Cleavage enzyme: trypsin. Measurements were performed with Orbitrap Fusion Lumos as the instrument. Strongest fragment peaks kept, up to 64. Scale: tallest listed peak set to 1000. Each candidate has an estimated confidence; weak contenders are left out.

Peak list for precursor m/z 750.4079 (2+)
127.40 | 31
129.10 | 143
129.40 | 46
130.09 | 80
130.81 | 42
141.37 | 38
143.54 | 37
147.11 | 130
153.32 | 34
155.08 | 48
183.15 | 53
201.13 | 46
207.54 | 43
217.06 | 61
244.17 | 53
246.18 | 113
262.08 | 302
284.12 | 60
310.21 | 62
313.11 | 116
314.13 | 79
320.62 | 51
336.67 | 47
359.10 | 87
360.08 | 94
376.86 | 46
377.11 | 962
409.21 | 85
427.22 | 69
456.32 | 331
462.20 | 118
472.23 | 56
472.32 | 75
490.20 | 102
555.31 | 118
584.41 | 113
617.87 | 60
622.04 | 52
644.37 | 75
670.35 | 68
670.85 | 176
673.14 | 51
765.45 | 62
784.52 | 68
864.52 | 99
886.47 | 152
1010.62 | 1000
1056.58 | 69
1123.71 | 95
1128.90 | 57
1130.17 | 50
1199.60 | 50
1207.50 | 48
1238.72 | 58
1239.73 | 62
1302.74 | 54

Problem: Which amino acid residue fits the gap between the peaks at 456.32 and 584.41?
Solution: The step is 128.09; lysine (K) has residue mass 128.09 and matches it.

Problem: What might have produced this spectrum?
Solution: M[Oxidation]NDLPESIKPIVK - very high

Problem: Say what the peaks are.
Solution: 1010.62 = y9; 377.11 = b3; 456.32 = y4; 262.08 = b2; 129.10 = y1-H2O; 147.11 = y1; 555.31 = int. PESIK; 462.20 = a4; 313.11 = b3-CH4SO; 584.41 = y5; 246.18 = y2; 490.20 = b4; 1123.71 = y10; 360.08 = b3-NH3; 359.10 = b3-H2O; 130.09 = y1-NH3; 314.13 = int. PES; 427.22 = int. LPES; 784.52 = y7; 1239.73 = y11+i; 310.21 = int. PIV; 1238.72 = y11

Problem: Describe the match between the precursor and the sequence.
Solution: The theoretical value, m/z 750.4105, yields a relative error of -3.5 ppm.

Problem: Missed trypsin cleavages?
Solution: No, none.

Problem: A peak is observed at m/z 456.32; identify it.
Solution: What appears at m/z 456.32 is y4, namely the last 4 residues (PIVK), charge 1+.